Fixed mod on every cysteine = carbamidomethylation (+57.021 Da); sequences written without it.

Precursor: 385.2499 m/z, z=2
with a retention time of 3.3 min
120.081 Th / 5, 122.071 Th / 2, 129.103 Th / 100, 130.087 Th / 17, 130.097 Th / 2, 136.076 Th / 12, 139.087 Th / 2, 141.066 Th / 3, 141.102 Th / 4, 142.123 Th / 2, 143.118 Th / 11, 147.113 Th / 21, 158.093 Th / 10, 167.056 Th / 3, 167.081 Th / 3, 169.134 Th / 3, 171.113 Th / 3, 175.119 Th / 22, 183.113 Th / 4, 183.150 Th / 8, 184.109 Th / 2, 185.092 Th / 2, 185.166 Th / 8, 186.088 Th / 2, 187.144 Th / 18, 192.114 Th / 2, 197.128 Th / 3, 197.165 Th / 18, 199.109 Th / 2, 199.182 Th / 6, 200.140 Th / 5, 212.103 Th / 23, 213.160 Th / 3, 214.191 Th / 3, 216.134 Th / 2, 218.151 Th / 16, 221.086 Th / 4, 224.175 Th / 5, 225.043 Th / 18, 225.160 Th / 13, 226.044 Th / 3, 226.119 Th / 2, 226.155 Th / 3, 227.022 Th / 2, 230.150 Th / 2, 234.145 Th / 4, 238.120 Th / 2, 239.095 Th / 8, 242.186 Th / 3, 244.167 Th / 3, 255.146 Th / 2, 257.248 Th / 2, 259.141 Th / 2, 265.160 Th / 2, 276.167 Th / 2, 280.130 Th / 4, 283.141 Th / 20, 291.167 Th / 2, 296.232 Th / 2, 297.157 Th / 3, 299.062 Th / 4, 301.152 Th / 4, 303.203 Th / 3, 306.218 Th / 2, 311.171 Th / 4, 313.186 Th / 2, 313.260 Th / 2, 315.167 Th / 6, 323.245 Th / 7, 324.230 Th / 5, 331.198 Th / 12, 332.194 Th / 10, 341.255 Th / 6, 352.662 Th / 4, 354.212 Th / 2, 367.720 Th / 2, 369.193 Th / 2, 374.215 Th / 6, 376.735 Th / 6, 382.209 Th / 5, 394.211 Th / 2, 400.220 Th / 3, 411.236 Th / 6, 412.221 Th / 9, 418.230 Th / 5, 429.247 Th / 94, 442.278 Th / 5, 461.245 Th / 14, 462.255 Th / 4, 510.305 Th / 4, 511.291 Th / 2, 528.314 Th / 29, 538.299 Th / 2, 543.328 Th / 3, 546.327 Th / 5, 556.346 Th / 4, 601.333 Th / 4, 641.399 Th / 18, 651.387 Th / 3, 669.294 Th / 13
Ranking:
1. KLVPNAK (99%)
Elemental formula: C35H64N10O9; Monoisotopic mass: 768.4858 Da; Precursor error: -0.7 ppm; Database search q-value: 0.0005; Measured neutral mass: 768.485 Da
Matched peaks: 147.113 y1+, 218.151 y2+, 332.194 y3+, 429.247 y4+, 528.314 y5+, 641.399 y6+, 242.186 b2+, 341.255 b3+, 129.103 y1-H2O+, 130.087 y1-NH3+, 200.140 y2-H2O+, 315.167 y3-NH3+, 411.236 y4-H2O+, 412.221 y4-NH3+, 511.291 y5-NH3+, 224.175 b2-H2O+, 225.160 b2-NH3+, 323.245 b3-H2O+, 324.230 b3-NH3+, 214.191 a2+, 313.260 a3+, 376.735 prec-NH3++, 283.141 internal PNA, 311.171 internal VPN, 382.209 internal VPNA

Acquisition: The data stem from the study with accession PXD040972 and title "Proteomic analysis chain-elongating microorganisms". Cell pellets lysed by bead beating in TEAB/NaDOC/B-PER, TCA precipitation, reduction, alkylation, trypsin digestion, HLB SPE; nanoLC C18 (EASY-nLC 1200) with Q Exactive Plus Orbitrap, DDA top 10, label-free quantification. Sample conditions: organism: Clostridium kluyveri-dominated enrichment culture; material: cell pellet; medium: mineral medium. The proteins had been digested by trypsin. These are HCD spectra.